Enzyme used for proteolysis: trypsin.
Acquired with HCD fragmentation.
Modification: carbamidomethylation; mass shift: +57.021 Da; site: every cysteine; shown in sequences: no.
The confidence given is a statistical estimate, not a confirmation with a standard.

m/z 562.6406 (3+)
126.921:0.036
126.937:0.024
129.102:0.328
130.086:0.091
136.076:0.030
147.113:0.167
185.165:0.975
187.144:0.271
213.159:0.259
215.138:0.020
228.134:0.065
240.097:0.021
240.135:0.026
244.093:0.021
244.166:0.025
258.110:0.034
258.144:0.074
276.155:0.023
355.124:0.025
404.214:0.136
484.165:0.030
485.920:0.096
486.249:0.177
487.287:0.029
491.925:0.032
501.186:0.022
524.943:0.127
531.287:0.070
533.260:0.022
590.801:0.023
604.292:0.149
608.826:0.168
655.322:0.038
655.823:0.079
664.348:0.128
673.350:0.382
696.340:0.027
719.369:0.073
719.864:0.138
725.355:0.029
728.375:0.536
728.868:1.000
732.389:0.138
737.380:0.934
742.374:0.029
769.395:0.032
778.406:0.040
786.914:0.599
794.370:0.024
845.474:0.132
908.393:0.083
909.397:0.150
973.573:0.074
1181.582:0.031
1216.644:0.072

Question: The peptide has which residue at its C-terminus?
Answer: Lysine, written K.

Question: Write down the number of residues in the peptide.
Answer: 15 residues in total.

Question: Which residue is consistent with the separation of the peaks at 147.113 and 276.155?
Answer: The residue matching the gap of 129.042 is glutamate (E), residue mass 129.043.

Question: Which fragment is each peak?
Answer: 129.102 y1-H2O+; 130.086 y1-NH3+; 147.113 y1+; 185.165 a2+; 213.159 b2+; 228.134 internal-VQ; 240.097 internal-QE-H2O; 244.093 internal-EN; 258.110 internal-QE; 258.144 y2-H2O+; 276.155 y2+; 404.214 y4+; 487.287 y9++; 491.925 y13+++; 524.943 y14+++; 533.260 y5+; 604.292 y6+; 608.826 y11++; 664.348 y12-H2O++; 673.350 y12++; 728.375 y13-H2O++; 728.868 y13-NH3++; 732.389 y7+; 737.380 y13++; 778.406 y14-NH3++; 786.914 y14++; 845.474 y8+; 973.573 y9+; 1216.644 y11+

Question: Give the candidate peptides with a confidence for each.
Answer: {"IVQENEKLKAEGAEK": "firm"}